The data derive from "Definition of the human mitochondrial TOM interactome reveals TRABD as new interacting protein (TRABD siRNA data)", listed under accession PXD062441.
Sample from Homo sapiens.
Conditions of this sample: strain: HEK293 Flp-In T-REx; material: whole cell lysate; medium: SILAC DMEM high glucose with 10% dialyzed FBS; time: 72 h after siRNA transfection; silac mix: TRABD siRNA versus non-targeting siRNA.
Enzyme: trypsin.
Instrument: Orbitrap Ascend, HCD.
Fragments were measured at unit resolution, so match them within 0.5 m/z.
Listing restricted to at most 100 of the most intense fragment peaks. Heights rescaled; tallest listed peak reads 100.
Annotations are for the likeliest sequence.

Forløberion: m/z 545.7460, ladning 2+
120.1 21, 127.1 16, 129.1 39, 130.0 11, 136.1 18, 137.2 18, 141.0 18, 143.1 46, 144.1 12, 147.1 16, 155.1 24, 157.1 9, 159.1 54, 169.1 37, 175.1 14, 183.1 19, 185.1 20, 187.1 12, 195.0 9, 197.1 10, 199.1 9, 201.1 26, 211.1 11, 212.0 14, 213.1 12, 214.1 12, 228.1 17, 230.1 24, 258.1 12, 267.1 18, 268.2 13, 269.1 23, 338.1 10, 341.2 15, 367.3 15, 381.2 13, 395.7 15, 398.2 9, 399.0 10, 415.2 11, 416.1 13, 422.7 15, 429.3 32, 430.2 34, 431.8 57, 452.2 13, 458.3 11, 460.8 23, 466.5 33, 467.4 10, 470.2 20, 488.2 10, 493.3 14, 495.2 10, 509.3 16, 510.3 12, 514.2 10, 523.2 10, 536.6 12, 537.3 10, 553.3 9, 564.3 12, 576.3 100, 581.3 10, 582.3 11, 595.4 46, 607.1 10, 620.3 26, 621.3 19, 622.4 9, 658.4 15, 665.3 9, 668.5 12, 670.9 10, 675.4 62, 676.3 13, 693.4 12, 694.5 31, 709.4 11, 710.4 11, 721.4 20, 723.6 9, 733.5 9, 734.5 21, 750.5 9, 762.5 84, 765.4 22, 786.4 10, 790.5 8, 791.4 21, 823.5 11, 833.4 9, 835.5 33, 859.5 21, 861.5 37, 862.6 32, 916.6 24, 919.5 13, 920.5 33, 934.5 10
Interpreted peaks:
ion	m/z
y1 +K(+8)	155.1
y3 +GG	269.1
y4 +C(cam)	429.3
y5 +F	576.3
y6 +V	675.4
y7 +W	861.5
b2 +DN	230.1
b3 +W	416.1
y1-H2O	137.2
b3-H2O	398.2
imm. F	120.1
imm. W	159.1
y6 M+1	676.3
Candidates, best first:
1. DNWVFC(cam)GGK(+8) [0.99]
PTMs: carbamidomethylation on C6 and a heavy SILAC label on K9
Error: -1.7 ppm
Matched intensity: 22%
Cleavages seen: 6 of 8
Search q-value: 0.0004
Source protein: Protein FAM3C (FAM3C, Q92520)
Species: Homo sapiens
Order not fixed by the main ion series: D1-N2